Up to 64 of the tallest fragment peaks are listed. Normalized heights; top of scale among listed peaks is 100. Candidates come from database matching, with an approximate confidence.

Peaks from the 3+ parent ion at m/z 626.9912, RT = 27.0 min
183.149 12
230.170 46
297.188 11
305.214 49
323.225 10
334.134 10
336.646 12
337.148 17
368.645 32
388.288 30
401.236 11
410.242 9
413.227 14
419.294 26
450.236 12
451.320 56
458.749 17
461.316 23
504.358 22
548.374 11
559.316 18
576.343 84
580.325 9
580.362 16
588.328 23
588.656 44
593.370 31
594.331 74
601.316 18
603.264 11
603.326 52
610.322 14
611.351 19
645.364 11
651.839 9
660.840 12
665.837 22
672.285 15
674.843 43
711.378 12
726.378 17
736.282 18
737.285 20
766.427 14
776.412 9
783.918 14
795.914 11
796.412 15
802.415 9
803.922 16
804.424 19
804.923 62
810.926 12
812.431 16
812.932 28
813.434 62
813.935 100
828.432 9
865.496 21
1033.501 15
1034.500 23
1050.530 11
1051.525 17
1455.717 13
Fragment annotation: 451.320 y(1) +K[+304.2071] | 580.362 y(2) +E | 766.427 y(4) +GE | 865.496 y(5) +V | 461.316 b(1) +[+304.2071]-R | 576.343 b(2) +D | 603.326 y(8)-H3PO4++ | 660.840 y(9)-H3PO4++ | 559.316 b(2)-NH3 | 645.364 b(3)-H3PO4 | 401.236 b(4)-H3PO4++ | 458.749 b(5)-H3PO4++ | 601.316 b(8)-H3PO4++ | 665.837 b(9)-H3PO4++ | 594.331 prec-H3PO4+++ | 305.214 cleaved tag
Leading candidate: [+304.2071]-RDS[+79.9663]RDVGEEK[+304.2071]
Probability: 99%
Also possible: none found
PTMs: a TMTpro tag on the N-terminus, phosphorylation on S3 and a TMTpro tag on K10
Elemental formula: C62[13C]14H130N19[15N]4O29P
Theoretical neutral mass: 1877.9494 Da
Precursor error: +1.3 ppm
Intensity explained: 33%
From protein: Ankyrin-1 (Ank1, Q02357)
Residues: 828-837

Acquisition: The sample under study is from Mus musculus. Conditions of this sample: run type: fraction series; material: leukemia cells from xenograft; health: CRLF2-rearranged Ph-like B-cell acute lymphoblastic leukemia; treatment: ruxolitinib in vivo; extract: TiO2 phosphopeptide enrichment; mixed channels: ruxolitinib 0, 3, 7, 28, 56 days in two xenograft models; fraction: 20. Proteins were digested with trypsin. Tandem mass spectra were obtained on Q Exactive HF by means of HCD fragmentation.